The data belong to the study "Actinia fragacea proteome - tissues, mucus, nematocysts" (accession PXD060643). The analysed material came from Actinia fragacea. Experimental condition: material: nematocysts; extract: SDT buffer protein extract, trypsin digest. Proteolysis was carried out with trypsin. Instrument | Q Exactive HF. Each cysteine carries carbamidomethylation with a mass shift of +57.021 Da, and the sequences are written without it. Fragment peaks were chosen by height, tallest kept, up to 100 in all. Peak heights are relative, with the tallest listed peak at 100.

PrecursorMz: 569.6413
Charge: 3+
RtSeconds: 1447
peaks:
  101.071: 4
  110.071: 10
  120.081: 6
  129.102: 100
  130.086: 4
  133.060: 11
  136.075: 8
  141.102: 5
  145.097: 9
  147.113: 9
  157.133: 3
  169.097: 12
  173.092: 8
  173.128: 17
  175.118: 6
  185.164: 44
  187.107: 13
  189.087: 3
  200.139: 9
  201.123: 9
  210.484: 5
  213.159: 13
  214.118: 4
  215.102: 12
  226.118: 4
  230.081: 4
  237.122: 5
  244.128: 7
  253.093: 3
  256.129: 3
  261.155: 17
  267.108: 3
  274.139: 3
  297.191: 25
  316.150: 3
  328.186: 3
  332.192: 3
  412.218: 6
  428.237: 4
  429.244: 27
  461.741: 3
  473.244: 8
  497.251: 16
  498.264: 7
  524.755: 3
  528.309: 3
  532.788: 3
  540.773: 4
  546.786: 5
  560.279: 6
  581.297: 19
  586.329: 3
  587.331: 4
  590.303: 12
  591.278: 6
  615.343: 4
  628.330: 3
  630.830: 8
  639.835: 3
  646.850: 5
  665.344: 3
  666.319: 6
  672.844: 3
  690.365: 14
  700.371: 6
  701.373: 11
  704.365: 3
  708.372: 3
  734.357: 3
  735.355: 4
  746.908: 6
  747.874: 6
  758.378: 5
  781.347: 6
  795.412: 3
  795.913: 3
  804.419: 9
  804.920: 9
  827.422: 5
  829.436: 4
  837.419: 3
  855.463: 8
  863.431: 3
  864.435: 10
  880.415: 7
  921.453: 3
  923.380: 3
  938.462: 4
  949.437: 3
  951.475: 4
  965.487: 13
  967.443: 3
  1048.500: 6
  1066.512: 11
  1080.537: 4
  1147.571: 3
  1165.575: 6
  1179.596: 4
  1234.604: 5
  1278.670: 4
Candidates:
- VDLSLVDKEHSHTVK (0.99)
Modifications: none
Precursor mass error: +1.3 ppm
Explained intensity: 32%
Cleavages seen: 9 of 14
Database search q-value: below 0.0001
Protein: Dolichyl-diphosphooligosaccharide--protein glycosyltransferase subunit 2 (LOC116290094, A0A6P8HJS3)
Measured neutral mass: 1705.902 Da
Fragment annotation:
110.07,immonium H
129.10,y1-H2O
130.09,y1-NH3
147.11,y1
187.11,a2
215.10,b2
328.19,b3
540.77,y9^2
560.28,b10-NH3^2
581.30,y10-H2O^2
590.30,y10^2
646.85,y11^2
690.37,y12^2
708.37,y6
746.91,y13^2
795.41,y14-H2O^2
795.91,y14-NH3^2
804.42,y14^2
804.92,y14^2 iso1
837.42,y7
1080.54,y9
1179.60,y10